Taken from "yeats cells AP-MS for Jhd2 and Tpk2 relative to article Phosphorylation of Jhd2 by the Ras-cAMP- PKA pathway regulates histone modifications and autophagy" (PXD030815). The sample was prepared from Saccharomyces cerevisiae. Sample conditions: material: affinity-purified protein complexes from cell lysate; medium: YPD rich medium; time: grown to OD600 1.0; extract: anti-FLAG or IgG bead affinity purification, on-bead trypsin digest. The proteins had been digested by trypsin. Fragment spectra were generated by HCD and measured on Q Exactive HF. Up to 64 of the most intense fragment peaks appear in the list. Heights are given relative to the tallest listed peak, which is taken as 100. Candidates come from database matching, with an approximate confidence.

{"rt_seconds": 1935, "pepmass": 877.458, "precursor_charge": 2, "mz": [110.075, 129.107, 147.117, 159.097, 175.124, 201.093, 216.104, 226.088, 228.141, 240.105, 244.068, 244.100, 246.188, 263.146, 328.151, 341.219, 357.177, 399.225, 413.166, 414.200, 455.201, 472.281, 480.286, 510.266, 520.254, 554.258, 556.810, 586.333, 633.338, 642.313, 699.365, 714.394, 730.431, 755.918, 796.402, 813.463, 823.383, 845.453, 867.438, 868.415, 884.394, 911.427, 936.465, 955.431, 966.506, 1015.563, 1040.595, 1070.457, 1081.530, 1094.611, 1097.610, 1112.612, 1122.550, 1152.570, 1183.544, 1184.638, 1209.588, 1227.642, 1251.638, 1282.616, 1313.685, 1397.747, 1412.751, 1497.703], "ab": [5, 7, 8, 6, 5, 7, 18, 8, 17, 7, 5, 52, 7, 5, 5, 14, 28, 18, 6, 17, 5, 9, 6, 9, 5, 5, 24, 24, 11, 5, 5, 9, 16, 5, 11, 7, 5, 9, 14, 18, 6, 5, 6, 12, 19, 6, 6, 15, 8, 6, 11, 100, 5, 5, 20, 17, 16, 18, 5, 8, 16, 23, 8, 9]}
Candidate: NEIGLDPGIDHLYAVK
Match probability: 99%
Modifications: none | Elemental formula: C79H124N20O25 | Explained intensity: 37% | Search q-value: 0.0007 | Protein: Saccharopine dehydrogenase [NADP(+), L-glutamate-forming] (LYS9, P38999) | Precursor neutral mass: 1752.901 Da | Peptide ends: one end was not made by the enzyme | Stretches of unproven order: N1-E2, G8-I9, H11-L12, Y13-K16
Annotated peaks: {"357.18": "b3", "399.23": "internal-IGLD", "414.20": "b4", "480.29": "y4", "520.25": "internal-PGIDH", "556.81": "y10(2+)", "633.34": "internal-PGIDHL", "642.31": "b6", "730.43": "y6", "755.92": "y14(2+)", "845.45": "y7", "1015.56": "y9", "1094.61": "y10-H2O", "1112.61": "y10", "1227.64": "y11", "1397.75": "y13"}